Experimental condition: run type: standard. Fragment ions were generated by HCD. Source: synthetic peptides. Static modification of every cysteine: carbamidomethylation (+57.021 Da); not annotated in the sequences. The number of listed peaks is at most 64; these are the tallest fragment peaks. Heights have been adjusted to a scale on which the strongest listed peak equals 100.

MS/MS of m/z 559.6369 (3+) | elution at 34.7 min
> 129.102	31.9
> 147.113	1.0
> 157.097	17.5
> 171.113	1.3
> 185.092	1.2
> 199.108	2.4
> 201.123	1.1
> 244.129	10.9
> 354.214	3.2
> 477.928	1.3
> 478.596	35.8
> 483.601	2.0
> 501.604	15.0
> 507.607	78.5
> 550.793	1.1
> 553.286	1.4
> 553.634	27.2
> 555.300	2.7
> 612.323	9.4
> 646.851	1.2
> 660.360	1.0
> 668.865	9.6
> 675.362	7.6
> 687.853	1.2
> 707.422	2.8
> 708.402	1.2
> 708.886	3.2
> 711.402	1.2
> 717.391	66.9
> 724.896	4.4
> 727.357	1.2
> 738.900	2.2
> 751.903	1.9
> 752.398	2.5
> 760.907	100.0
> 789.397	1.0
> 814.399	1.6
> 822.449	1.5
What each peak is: 147.113 [y1]; 707.422 [y6]; 354.214 [y6^2]; 822.449 [y7]; 555.300 [y10^2]; 612.323 [y11^2]; 668.865 [y12^2]; 717.391 [y13^2]; 478.596 [y13^3]; 760.907 [y14^2]; 507.607 [y14^3]; 157.097 [b2]; 244.129 [b3]; 201.123 [y2-NH3]; 751.903 [y14-H2O^2]; 752.398 [y14-NH3^2]; 129.102 [a2]; 553.634 [p-H2O^3]; 185.092 [internal SP]
Sequence: GVSPLNSSIDYGRLAK
Match confidence: 99%
Not ruled out: none
Modified residues: none; Chemical formula: C73H121N21O24; Calculated monoisotopic mass: 1675.8893 Da; Precursor mass error: -0.3 ppm; Explained intensity: 89%; Backbone bonds with an ion: 8 of 15; Order taken from the database: G1-V2, S7-I9, Y11-A15